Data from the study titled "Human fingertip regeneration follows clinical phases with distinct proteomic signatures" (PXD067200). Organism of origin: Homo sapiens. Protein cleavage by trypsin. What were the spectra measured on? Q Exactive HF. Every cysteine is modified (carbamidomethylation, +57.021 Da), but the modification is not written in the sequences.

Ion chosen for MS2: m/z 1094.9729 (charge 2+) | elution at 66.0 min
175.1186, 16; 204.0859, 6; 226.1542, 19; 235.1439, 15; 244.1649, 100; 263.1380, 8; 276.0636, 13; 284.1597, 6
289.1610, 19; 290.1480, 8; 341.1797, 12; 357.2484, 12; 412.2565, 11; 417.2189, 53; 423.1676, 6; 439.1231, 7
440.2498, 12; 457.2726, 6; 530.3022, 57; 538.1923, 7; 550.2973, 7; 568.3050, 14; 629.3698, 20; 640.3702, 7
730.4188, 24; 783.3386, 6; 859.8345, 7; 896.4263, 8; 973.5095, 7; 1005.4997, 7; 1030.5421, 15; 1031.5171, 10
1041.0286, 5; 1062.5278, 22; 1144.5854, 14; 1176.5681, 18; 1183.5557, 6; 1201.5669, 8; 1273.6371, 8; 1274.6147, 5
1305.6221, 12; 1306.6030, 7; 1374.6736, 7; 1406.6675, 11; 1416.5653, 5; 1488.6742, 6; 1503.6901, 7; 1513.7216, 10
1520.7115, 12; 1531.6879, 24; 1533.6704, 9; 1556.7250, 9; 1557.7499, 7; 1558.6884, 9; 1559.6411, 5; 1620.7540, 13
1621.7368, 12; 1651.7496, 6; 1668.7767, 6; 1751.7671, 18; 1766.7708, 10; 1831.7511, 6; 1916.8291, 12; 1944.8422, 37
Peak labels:
- y1, 175.1186
- y2, 289.1610
- y3, 417.2189
- y4, 530.3022
- y5, 629.3698
- y6, 730.4188
- y8, 1005.4997
- y9, 1062.5278
- y10, 1176.5681
- y11, 1305.6221
- y12, 1406.6675
- y13, 1520.7115
- y14, 1651.7496
- y15, 1766.7708
- b2, 263.1380
- b3, 423.1676
- b4, 538.1923
- y13-NH3, 1503.6901
- a2, 235.1439
- internal YCD, 439.1231
Likeliest peptide: VYCDMNTENGGW[+31.9898]TVIQNR (prob. 0.80)
Precursor neutral mass: 2187.931 Da